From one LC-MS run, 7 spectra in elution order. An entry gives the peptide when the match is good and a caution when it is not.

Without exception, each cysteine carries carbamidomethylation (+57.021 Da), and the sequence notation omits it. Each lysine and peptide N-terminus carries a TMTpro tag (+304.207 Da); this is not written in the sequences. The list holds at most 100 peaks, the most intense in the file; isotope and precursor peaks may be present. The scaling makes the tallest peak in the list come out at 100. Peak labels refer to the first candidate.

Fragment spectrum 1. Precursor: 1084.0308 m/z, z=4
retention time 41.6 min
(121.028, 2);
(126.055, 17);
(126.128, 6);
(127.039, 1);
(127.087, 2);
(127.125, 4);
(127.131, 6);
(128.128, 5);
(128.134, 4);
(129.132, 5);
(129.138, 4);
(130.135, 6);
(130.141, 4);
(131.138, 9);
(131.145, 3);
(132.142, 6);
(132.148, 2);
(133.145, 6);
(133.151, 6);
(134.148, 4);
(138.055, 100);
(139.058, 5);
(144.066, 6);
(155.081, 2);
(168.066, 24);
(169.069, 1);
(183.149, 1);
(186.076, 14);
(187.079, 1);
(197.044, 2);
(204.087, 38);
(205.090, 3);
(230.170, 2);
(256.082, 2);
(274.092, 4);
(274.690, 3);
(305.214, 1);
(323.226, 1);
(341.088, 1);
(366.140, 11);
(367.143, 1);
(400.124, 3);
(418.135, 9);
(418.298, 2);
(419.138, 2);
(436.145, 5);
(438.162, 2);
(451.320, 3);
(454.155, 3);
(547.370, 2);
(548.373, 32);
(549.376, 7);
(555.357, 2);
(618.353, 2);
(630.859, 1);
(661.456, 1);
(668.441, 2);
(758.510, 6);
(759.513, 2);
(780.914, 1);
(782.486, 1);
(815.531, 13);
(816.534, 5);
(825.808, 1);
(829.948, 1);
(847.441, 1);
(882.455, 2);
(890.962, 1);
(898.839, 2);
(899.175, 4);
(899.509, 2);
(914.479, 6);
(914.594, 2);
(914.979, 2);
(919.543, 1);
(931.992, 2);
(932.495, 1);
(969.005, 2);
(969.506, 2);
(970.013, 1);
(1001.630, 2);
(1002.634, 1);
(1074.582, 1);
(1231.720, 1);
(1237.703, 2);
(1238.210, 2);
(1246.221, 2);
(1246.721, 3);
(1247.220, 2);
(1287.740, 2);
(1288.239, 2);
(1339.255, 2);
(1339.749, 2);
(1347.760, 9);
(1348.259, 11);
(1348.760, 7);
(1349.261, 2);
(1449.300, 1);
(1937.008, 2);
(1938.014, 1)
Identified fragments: 451.320 [y1 +K], 548.373 [y2 +P], 274.690 [y2^2], 661.456 [y3 +L], 758.510 [y4 +P], 815.531 [y5 +G], 914.594 [y6 +V], 1001.630 [y7 +S], 1231.720 [y9 +TE], 418.298 [b1 +L], 555.357 [b2 +H], 668.441 [b3 +I], 782.486 [b4 +N], 919.543 [b5 +H], 630.859 [b8^2 +NNL], 780.914 [b11-NH3^2], 829.948 [b12-H2O^2], 138.055 [ox HexNAc fragment], 144.066 [ox HexNAc fragment], 168.066 [ox HexNAc-2H2O], 186.076 [ox HexNAc-H2O], 204.087 [ox HexNAc], 274.092 [ox NeuAc-H2O], 366.140 [ox HexHexNAc], 898.839 [Y1^3], 1246.221 [Y0^2], 1347.760 [Y1^2], 1449.300 [Y2^2], 127.087 [internal GP-CO], 155.081 [internal GP], 305.214 [whole tag], 126.128 [tag reporter], 127.125 [tag reporter], 127.131 [tag reporter], 128.128 [tag reporter], 128.134 [tag reporter], 129.132 [tag reporter], 129.138 [tag reporter], 130.135 [tag reporter], 130.141 [tag reporter], 131.138 [tag reporter], 131.145 [tag reporter], 132.142 [tag reporter], 132.148 [tag reporter], 133.145 [tag reporter], 133.151 [tag reporter], 134.148 [tag reporter], 139.058 [ox HexNAc fragment M+1], 169.069 [ox HexNAc-2H2O M+1], 187.079 [ox HexNAc-H2O M+1], 205.090 [ox HexNAc M+1], 367.143 [ox HexHexNAc M+1], 549.376 [y2 M+1], 759.513 [y4 M+1], 816.534 [y5 M+1], 899.175 [Y1^3 M+1], 899.509 [Y1^3 M+2], 1002.634 [y7 M+1], 1246.721 [Y0^2 M+1], 1247.220 [Y0^2 M+2], 1348.259 [Y1^2 M+1], 1348.760 [Y1^2 M+2], 1349.261 [Y1^2 M+3]
Peptide: LHINHNNLTESVGPLPK with an N-glycan of about 1841 Da, composition not settled, taking the precursor as the M+1 isotope peak - probable

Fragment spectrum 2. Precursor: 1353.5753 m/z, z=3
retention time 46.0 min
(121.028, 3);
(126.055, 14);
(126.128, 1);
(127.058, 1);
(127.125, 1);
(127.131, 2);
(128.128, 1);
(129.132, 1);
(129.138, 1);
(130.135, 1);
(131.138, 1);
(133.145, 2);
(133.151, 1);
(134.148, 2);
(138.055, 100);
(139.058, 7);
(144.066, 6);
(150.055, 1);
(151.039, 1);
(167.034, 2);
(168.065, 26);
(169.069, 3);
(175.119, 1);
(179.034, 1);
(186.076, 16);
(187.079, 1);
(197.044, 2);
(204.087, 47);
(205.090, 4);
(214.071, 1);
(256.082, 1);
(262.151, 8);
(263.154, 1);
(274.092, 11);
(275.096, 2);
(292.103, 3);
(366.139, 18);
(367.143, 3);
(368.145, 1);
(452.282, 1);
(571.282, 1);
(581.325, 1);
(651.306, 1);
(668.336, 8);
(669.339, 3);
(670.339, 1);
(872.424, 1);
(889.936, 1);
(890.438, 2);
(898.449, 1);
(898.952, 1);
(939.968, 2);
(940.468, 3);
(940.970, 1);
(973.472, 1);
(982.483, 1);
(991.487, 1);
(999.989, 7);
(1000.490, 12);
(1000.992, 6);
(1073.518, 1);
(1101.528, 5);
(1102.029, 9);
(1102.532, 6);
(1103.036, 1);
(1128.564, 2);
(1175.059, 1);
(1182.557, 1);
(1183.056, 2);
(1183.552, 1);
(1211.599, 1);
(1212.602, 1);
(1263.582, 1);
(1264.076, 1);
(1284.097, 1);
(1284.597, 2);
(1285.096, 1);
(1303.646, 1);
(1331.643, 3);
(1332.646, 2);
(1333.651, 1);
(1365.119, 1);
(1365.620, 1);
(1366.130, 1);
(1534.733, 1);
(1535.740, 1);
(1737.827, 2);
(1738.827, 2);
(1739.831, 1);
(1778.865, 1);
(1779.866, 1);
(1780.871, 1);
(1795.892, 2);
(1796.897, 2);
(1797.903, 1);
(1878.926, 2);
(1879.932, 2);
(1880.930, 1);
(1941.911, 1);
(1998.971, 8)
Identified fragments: 262.151 [y2 +SR], 571.282 [y5 +PPD], 668.336 [y6 +P], 1101.528 [y10], 1128.564 [b7], 138.055 [ox HexNAc fragment], 144.066 [ox HexNAc fragment], 168.065 [ox HexNAc-2H2O], 186.076 [ox HexNAc-H2O], 204.087 [ox HexNAc], 274.092 [ox NeuAc-H2O], 292.103 [ox NeuAc], 366.139 [ox HexHexNAc], 999.989 [Y1^2], 1795.892 [Y0], 1998.971 [Y1], 126.128 [tag reporter], 127.125 [tag reporter], 127.131 [tag reporter], 128.128 [tag reporter], 129.132 [tag reporter], 129.138 [tag reporter], 130.135 [tag reporter], 131.138 [tag reporter], 133.145 [tag reporter], 133.151 [tag reporter], 134.148 [tag reporter], 139.058 [ox HexNAc fragment M+1], 169.069 [ox HexNAc-2H2O M+1], 187.079 [ox HexNAc-H2O M+1], 205.090 [ox HexNAc M+1], 263.154 [y2 M+1], 275.096 [ox NeuAc-H2O M+1], 367.143 [ox HexHexNAc M+1], 368.145 [ox HexHexNAc M+2], 669.339 [y6 M+1], 670.339 [y6 M+2], 1000.490 [Y1^2 M+1], 1000.992 [Y1^2 M+2], 1102.532 [y10 M+1], 1796.897 [Y0 M+1], 1797.903 [Y0 M+2]
Peptide: FENQTGFPPPDSR, glycosylated (about 2263 Da of glycan, composition uncertain) - probable

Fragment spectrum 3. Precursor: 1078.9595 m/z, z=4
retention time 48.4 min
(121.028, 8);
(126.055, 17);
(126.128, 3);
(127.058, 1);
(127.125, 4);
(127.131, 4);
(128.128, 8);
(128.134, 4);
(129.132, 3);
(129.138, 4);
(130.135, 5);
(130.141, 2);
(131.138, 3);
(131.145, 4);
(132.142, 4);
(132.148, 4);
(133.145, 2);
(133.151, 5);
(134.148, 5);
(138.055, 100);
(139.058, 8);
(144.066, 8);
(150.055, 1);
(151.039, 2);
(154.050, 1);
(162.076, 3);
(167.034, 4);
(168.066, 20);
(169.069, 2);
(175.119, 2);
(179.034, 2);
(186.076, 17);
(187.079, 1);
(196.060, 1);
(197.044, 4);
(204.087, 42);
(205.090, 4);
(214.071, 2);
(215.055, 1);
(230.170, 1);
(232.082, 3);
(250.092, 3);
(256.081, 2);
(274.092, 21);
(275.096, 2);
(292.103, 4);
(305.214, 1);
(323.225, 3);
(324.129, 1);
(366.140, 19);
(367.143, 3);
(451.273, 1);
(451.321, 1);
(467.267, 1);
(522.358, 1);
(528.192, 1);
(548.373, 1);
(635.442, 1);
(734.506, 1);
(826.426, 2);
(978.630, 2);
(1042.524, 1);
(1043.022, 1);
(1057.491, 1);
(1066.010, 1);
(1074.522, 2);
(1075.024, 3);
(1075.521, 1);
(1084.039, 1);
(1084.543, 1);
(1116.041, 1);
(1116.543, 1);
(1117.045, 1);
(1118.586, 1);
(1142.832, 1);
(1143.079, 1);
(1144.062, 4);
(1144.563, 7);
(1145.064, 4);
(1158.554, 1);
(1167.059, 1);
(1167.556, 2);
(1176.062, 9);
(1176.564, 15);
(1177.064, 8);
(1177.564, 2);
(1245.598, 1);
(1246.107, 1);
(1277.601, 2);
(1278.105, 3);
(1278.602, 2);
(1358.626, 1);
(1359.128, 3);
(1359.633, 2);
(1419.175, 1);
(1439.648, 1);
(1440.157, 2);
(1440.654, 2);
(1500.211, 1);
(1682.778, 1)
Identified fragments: 175.119 [y1 +R], 826.426 [b5], 1057.491 [b7 +CA], 1074.522 [y9-NH3], 1144.563 [y10-H2O], 138.055 [ox HexNAc fragment], 144.066 [ox HexNAc fragment], 168.066 [ox HexNAc-2H2O], 186.076 [ox HexNAc-H2O], 204.087 [ox HexNAc], 274.092 [ox NeuAc-H2O], 292.103 [ox NeuAc], 366.140 [ox HexHexNAc], 528.192 [ox Hex2HexNAc], 1176.062 [Y1^2], 1277.601 [Y2^2], 305.214 [whole tag], 126.128 [tag reporter], 127.125 [tag reporter], 127.131 [tag reporter], 128.128 [tag reporter], 128.134 [tag reporter], 129.132 [tag reporter], 129.138 [tag reporter], 130.135 [tag reporter], 130.141 [tag reporter], 131.138 [tag reporter], 131.145 [tag reporter], 132.142 [tag reporter], 132.148 [tag reporter], 133.145 [tag reporter], 133.151 [tag reporter], 134.148 [tag reporter], 139.058 [ox HexNAc fragment M+1], 169.069 [ox HexNAc-2H2O M+1], 187.079 [ox HexNAc-H2O M+1], 205.090 [ox HexNAc M+1], 275.096 [ox NeuAc-H2O M+1], 367.143 [ox HexHexNAc M+1], 1075.521 [y9-NH3 M+1], 1176.564 [Y1^2 M+1], 1177.064 [Y1^2 M+2], 1177.564 [Y1^2 M+3], 1278.105 [Y2^2 M+1], 1278.602 [Y2^2 M+2]
Peptide: GTFTDCALAN[+2163.7459]M[+15.9949]TEQIR selected as M+1 - probable
Modified residues: an N-glycan of composition HexNAc3Hex6NeuAc2 on N10 and oxidation on M11
Explained intensity: 77%
Protein match: Collagen alpha-2(VI) chain (COL6A2, P12110)
Protein positions: 131-146

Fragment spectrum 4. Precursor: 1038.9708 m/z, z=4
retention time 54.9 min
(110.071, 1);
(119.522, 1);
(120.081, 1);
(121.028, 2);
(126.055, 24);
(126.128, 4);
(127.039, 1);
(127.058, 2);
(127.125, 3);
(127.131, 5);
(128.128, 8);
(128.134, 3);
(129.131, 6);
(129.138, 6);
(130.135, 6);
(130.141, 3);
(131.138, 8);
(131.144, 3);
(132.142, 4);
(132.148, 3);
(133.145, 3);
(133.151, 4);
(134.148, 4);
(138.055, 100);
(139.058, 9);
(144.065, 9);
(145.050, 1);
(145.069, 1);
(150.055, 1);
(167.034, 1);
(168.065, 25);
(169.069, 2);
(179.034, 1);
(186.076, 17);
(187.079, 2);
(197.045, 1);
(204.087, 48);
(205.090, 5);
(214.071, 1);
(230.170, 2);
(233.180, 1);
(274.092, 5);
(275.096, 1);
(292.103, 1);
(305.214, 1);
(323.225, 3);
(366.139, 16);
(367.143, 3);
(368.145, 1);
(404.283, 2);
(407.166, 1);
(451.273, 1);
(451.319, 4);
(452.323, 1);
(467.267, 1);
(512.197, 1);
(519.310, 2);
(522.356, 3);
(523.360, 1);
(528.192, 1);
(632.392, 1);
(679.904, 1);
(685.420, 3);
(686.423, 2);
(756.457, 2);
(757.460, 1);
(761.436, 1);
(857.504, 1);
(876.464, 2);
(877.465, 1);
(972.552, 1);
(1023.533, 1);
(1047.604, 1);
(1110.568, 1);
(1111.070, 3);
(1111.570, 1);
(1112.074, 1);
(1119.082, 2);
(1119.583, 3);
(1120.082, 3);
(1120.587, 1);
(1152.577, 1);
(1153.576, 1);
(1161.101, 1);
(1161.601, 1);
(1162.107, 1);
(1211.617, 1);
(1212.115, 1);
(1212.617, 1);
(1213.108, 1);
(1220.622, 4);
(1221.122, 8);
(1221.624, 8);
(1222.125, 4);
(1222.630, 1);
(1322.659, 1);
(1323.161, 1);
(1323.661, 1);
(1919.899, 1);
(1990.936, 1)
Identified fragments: 451.319 [y1 +K], 522.356 [y2 +A], 685.420 [y3 +Y], 756.457 [y4 +A], 404.283 [b1 +V], 519.310 [b2 +D], 876.464 [b5 +LED], 1152.577 [b7 +FE], 138.055 [ox HexNAc fragment], 144.065 [ox HexNAc fragment], 168.065 [ox HexNAc-2H2O], 186.076 [ox HexNAc-H2O], 204.087 [ox HexNAc], 366.139 [ox HexHexNAc], 512.197 [ox HexHexNAcFuc], 1119.082 [Y0^2], 1220.622 [Y1^2], 305.214 [whole tag], 126.128 [tag reporter], 127.125 [tag reporter], 127.131 [tag reporter], 128.128 [tag reporter], 128.134 [tag reporter], 129.131 [tag reporter], 129.138 [tag reporter], 130.135 [tag reporter], 130.141 [tag reporter], 131.138 [tag reporter], 131.144 [tag reporter], 132.142 [tag reporter], 132.148 [tag reporter], 133.145 [tag reporter], 133.151 [tag reporter], 134.148 [tag reporter], 139.058 [ox HexNAc fragment M+1], 145.069 [ox HexNAc fragment M+1], 169.069 [ox HexNAc-2H2O M+1], 187.079 [ox HexNAc-H2O M+1], 205.090 [ox HexNAc M+1], 367.143 [ox HexHexNAc M+1], 368.145 [ox HexHexNAc M+2], 452.323 [y1 M+1], 523.360 [y2 M+1], 686.423 [y3 M+1], 757.460 [y4 M+1], 877.465 [b5 M+1], 1119.583 [Y0^2 M+1], 1120.082 [Y0^2 M+2], 1120.587 [Y0^2 M+3], 1153.576 [b7 M+1], 1221.122 [Y1^2 M+1], 1221.624 [Y1^2 M+2], 1222.125 [Y1^2 M+3]
Peptide: VDLEDFENNTAYAK, glycosylated (about 1915 Da of glycan, composition uncertain), taking the precursor as the M+1 isotope peak - probable

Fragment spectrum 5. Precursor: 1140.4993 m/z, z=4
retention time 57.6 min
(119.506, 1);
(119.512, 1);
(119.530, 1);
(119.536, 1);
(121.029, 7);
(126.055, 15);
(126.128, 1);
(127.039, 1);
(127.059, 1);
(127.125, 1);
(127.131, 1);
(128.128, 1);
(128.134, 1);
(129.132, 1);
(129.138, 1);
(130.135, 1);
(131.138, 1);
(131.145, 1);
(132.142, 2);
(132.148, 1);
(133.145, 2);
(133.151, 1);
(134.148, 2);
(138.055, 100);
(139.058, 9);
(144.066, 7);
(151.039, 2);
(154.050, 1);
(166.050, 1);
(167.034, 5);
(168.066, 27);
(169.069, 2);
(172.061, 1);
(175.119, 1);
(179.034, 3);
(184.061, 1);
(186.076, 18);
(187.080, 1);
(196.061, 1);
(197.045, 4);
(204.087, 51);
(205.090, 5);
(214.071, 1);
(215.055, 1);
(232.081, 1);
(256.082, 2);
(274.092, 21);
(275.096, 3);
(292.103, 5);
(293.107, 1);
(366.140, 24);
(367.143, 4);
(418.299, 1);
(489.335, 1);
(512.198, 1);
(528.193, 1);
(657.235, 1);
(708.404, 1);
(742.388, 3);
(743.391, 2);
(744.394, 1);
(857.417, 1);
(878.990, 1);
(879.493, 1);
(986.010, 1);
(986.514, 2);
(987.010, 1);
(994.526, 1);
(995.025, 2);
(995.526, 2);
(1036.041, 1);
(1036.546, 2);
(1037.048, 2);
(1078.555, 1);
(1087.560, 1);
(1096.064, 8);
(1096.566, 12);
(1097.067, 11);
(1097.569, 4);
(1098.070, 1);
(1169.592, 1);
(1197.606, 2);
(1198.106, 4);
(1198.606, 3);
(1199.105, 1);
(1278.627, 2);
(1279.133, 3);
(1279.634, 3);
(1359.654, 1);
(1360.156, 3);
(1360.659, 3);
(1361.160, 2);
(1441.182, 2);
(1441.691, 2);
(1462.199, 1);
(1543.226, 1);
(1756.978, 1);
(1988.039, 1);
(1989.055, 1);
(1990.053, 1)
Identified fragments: -
Peptide: none found

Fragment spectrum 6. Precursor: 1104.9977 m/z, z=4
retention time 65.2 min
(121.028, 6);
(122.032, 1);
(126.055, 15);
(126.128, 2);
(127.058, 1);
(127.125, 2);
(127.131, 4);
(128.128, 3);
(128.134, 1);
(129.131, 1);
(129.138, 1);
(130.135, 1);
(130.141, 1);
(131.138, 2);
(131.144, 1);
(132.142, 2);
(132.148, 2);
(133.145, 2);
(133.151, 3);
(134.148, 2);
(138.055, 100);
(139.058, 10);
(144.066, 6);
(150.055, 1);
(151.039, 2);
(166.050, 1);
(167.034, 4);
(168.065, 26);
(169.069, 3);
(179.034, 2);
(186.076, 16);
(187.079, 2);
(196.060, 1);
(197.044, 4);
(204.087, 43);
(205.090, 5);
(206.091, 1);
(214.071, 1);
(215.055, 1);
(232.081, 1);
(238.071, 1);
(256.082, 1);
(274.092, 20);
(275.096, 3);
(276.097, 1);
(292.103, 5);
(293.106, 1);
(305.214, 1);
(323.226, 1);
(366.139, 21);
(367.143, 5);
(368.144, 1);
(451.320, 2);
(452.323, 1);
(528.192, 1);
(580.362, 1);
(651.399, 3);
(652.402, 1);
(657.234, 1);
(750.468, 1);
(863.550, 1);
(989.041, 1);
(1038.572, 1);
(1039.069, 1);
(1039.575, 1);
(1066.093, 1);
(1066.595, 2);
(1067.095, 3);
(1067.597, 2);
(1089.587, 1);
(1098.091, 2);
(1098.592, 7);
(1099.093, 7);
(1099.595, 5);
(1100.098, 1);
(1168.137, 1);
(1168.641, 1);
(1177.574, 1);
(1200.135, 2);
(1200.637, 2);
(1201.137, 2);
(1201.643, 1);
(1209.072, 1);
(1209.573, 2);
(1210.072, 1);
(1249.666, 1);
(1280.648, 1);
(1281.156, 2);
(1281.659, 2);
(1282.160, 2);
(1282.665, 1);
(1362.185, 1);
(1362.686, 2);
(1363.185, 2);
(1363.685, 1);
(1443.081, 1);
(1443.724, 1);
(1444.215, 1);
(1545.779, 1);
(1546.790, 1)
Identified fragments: -
Peptide: no peptide assigned

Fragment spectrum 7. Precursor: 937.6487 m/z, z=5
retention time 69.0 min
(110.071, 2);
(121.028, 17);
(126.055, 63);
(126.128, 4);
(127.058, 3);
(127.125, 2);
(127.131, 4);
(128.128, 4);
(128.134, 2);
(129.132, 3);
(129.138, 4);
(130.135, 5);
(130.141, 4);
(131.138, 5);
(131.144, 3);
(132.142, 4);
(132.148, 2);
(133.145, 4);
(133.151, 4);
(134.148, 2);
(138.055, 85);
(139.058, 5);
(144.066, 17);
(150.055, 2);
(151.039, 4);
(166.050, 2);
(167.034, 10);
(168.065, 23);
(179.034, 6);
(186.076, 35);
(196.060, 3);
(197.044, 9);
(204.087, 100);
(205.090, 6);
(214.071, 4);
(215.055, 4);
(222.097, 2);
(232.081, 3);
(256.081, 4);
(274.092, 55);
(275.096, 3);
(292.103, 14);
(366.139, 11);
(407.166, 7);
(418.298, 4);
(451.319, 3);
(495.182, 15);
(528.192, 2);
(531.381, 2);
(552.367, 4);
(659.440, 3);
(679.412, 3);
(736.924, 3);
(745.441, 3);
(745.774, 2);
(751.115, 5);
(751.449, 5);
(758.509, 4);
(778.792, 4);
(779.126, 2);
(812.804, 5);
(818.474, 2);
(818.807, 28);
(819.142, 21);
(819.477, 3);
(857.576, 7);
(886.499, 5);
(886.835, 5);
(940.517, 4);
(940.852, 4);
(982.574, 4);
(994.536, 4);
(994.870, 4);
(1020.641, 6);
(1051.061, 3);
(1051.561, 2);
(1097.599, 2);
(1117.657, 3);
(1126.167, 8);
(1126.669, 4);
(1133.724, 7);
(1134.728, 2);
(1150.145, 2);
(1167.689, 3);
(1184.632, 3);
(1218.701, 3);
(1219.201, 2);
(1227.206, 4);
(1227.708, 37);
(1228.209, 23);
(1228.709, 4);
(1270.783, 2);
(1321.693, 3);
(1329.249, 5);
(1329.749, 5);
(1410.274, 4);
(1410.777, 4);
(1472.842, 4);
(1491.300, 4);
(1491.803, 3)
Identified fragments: 451.319 [y1 +K], 552.367 [y2 +T], 418.298 [b1 +L], 531.381 [b2 +L], 659.440 [b3 +Q], 758.509 [b4 +V], 857.576 [b5 +V], 1020.641 [b6 +Y], 1133.724 [b7 +L], 1270.783 [b8 +H], 679.412 [b9^2 +S], 138.055 [ox HexNAc fragment], 144.066 [ox HexNAc fragment], 168.065 [ox HexNAc-2H2O], 186.076 [ox HexNAc-H2O], 204.087 [ox HexNAc], 274.092 [ox NeuAc-H2O], 292.103 [ox NeuAc], 366.139 [ox HexHexNAc], 528.192 [ox Hex2HexNAc], 818.474 [Y1^3], 1227.206 [Y1^2], 110.071 [immonium H], 126.128 [tag reporter], 127.125 [tag reporter], 127.131 [tag reporter], 128.128 [tag reporter], 128.134 [tag reporter], 129.132 [tag reporter], 129.138 [tag reporter], 130.135 [tag reporter], 130.141 [tag reporter], 131.138 [tag reporter], 131.144 [tag reporter], 132.142 [tag reporter], 132.148 [tag reporter], 133.145 [tag reporter], 133.151 [tag reporter], 134.148 [tag reporter], 139.058 [ox HexNAc fragment M+1], 205.090 [ox HexNAc M+1], 275.096 [ox NeuAc-H2O M+1], 1134.728 [b7 M+1]
Peptide: LLQVVYLHSNNITK with an N-glycan of about 2434 Da, composition not settled - probable

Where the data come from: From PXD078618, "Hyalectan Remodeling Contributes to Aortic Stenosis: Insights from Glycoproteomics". Taxonomy: Homo sapiens. Guanidine HCl extracts of valve leaflets; reduction, alkylation, trypsin/LysC digestion, C18 cleanup, TMTpro 16plex labelling, HILIC-Z glycopeptide enrichment into 16 fractions; nanoLC C18 on Orbitrap Ascend with HCD-alt-EThcD. Protein cleavage by trypsin. The instrument was Orbitrap Ascend, and the fragmentation method was HCD.